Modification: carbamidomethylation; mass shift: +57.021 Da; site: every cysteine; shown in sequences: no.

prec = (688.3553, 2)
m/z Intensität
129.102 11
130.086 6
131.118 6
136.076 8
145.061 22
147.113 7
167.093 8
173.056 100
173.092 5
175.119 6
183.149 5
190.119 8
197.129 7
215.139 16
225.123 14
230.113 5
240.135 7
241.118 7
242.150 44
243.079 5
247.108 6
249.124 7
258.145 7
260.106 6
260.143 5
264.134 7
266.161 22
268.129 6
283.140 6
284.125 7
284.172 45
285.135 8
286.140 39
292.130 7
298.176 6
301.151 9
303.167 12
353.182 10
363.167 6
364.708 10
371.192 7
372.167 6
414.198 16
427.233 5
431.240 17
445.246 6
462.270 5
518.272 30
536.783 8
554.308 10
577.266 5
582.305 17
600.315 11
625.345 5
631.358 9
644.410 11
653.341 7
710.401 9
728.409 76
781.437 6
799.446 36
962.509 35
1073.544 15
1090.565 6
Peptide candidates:
#1 [Carbamyl]-EIQYAPLSFHK, 0.99
Chemical formula: C64H94N16O18; Mass error: +2.1 ppm; Taxon: Homo sapiens
Identified fragments:
129.10: y1-H2O+
130.09: y1-NH3+
136.08: imm. Y
145.06: a1+
147.11: y1+
173.06: b1+
242.15: internal IQ
258.15: a2+
264.13: internal QY-CO
266.16: y2-H2O+
268.13: b2-H2O+
284.17: y2+
285.14: internal FH
286.14: b2+
292.13: internal QY
298.18: internal PLS
363.17: internal QYA
364.71: y6++
372.17: internal SFH
414.20: b3+
431.24: y3+
445.25: internal YAPL
518.27: y4+
536.78: y9-H2O++
577.27: b4+
582.31: internal PLSFH
631.36: y5+
710.40: y6-H2O+
728.41: y6+
781.44: y7-H2O+
799.45: y7+
962.51: y8+
1073.54: y9-NH3+
1090.57: y9+

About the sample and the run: The sample material stems from Homo sapiens. Recorded for this sample: clinical group: histologically normal; time: adult; material: monocytes; extract: basic reversed-phase peptide fractionation; method: basic reversed-phase fractionation, LTQ Orbitrap Elite; fraction: 27. Enzymatic digestion was performed using trypsin. Fragmentation | HCD.